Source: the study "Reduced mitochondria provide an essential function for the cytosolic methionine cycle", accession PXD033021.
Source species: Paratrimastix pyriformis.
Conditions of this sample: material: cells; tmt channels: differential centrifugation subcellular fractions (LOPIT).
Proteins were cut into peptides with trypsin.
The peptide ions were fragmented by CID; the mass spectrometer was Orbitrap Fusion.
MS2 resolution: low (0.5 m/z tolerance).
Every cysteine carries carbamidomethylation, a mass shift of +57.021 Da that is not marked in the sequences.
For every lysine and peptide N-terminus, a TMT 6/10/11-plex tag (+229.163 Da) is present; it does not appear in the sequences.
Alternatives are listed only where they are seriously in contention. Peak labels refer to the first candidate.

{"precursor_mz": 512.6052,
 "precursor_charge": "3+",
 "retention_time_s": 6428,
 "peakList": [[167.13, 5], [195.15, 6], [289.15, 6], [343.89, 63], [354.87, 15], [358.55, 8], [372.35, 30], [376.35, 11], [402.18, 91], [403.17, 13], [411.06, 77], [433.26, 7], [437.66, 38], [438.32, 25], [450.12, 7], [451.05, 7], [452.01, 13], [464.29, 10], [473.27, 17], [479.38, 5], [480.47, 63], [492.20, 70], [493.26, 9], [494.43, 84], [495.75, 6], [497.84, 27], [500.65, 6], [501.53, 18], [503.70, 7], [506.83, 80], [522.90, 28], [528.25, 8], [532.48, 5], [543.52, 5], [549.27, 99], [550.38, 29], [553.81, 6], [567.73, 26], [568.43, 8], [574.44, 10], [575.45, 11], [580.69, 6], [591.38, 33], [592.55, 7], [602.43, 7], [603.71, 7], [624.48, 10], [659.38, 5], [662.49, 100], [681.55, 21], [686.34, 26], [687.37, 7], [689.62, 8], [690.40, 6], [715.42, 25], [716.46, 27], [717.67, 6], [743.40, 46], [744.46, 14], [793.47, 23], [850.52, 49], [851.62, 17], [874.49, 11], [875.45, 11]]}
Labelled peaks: 289.15 (y2); 343.89 (y5++); 372.35 (y6++); 402.18 (y3); 403.17 (y3 M+1); 437.66 (y7++); 464.29 (a2); 473.27 (y8++); 492.20 (b2); 493.26 (b2 M+1); 494.43 (b7++); 506.83 (precursor-H2O+++); 522.90 (y9++); 549.27 (y4); 550.38 (y4 M+1); 567.73 (b8++); 591.38 (b3); 592.55 (b3 M+1); 624.48 (b9++); 662.49 (b4); 681.55 (b10++); 686.34 (y5); 687.37 (y5 M+1); 743.40 (y6); 744.46 (y6 M+1); 793.47 (b5); 850.52 (b6); 851.62 (b6 M+1); 874.49 (y7)
ID: FDVAMGHFLNR
P(correct): 0.99
Other contenders: -
PTMs: only the fixed ones
Precursor mass error: +1.3 ppm
Bonds covered: 9 of 10
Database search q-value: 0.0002
Order not fixed by the main ion series: F1-D2